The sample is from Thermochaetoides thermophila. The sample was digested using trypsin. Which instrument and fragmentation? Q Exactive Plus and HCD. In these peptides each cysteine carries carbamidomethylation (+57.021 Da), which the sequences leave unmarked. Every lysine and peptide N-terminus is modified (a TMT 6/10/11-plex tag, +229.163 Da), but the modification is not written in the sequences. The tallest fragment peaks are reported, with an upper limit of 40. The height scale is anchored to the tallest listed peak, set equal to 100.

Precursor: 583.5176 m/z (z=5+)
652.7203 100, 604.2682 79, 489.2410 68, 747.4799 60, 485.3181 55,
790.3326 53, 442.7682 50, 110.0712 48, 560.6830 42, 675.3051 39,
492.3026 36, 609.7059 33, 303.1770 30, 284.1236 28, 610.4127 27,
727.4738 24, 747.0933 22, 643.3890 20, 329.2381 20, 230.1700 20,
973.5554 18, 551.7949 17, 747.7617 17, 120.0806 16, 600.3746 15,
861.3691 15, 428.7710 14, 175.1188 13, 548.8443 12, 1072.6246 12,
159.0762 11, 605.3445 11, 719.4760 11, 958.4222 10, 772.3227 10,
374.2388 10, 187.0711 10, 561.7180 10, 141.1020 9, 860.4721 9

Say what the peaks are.
175.1188 y1 +R
303.1770 y2 +Q
489.2410 y4 +GE
604.2682 y5 +N[Deamidated]
675.3051 y6 +A
790.3326 y7 +D
861.3691 y8 +A
958.4222 y9 +P
329.2381 b1 +V
610.4127 b4 +PIA
374.2388 b5^2+ +H
442.7682 b6^2+ +H
492.3026 b7^2+ +V
548.8443 b8^2+ +I
727.4738 b9^2+ +K
485.3181 b9^3+
560.6830 b11^3+ +PE
609.7059 b12^3+ +F
652.7203 b13^3+ +E
747.0933 b16^3+ +PAD
772.3227 y7-18
159.0762 AD-28 internal
187.0711 AD internal
284.1236 PAD internal
110.0712 imm H
120.0806 imm F
230.1700 whole tag

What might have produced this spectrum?
VPIAHHVIKPEFEPADAN[Deamidated]GEQR
ID confidence: secure, 99%

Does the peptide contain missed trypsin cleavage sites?
No.

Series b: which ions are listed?
b1, b4, b5, b6, b7, b8, b9, b11, b12, b13 and b16.